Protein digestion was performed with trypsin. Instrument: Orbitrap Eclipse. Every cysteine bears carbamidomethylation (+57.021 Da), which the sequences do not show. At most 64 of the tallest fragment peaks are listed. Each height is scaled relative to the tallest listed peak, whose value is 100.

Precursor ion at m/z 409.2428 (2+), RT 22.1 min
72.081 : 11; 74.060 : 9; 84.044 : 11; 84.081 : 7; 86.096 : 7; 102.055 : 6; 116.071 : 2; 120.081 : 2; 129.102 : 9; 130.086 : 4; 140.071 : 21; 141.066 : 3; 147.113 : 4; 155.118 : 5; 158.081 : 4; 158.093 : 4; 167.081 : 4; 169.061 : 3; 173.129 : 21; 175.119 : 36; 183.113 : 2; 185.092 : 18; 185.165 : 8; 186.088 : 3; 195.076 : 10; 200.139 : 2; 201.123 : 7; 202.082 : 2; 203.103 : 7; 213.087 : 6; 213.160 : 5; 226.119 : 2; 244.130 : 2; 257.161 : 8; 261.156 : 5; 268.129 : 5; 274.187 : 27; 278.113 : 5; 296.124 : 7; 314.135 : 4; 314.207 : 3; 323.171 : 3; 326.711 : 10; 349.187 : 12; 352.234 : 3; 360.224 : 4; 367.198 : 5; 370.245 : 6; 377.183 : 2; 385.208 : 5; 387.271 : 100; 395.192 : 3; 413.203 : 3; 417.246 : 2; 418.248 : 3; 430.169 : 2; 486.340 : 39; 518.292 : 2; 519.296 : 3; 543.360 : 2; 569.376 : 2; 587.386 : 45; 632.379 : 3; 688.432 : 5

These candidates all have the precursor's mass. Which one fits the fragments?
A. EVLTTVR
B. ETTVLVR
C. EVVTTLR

ETTVLVR, option B. Totals of matched b and y ions: 3 for A, 6 for B and 2 for C.

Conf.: very strong
Peaks accounted for: 72.08: imm V; 74.06: imm T; 84.04: imm E-18; 86.10: imm L/I; 102.06: a1; 158.09: y1-17; 173.13: int TV-28; 175.12: y1; 183.11: int TV-18; 185.17: int VL-28; 201.12: int TV; 203.10: a2; 213.09: b2-18; 213.16: int VL; 257.16: y2-17; 274.19: y2; 314.14: b3-18; 314.21: int TVL; 370.25: y3-17; 387.27: y3; 413.20: b4-18; 486.34: y4; 569.38: y5-18; 587.39: y5; 688.43: y6